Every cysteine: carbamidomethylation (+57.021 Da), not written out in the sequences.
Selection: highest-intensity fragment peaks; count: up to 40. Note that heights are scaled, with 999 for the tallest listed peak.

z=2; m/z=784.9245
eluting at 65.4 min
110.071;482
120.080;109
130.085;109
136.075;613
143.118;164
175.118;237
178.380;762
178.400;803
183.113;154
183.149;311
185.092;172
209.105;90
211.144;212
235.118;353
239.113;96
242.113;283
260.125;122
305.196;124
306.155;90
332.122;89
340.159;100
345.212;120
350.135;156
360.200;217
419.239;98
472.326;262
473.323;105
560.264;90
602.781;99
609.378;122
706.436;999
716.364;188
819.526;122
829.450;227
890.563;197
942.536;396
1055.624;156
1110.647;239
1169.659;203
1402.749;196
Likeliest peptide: VDNANILLQIDNAR
Confidence: 99%
Elemental formula: C66H113N21O23 | Theoretical neutral mass: 1567.8318 Da | Protein: Keratin, type I cytoskeletal 17 (KRT17, Q04695) | Neutral mass: 1567.834 Da | Stretches of unproven order: V1-A4, Q9-D11, N12-A13
Fragment assignments:
175.12	y(1)
360.20	y(3)
716.36	y(6)
829.45	y(7)
942.54	y(8)
1055.62	y(9)
1169.66	y(10)

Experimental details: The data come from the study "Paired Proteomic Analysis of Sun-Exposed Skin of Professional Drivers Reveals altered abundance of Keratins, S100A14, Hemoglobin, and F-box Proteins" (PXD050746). Sampled organism(s): Homo sapiens. Sample conditions: material: facial skin (microdermabrasion sample). The enzyme used for digestion was trypsin. Acquisition details: instrument Orbitrap Fusion Lumos, fragmentation HCD.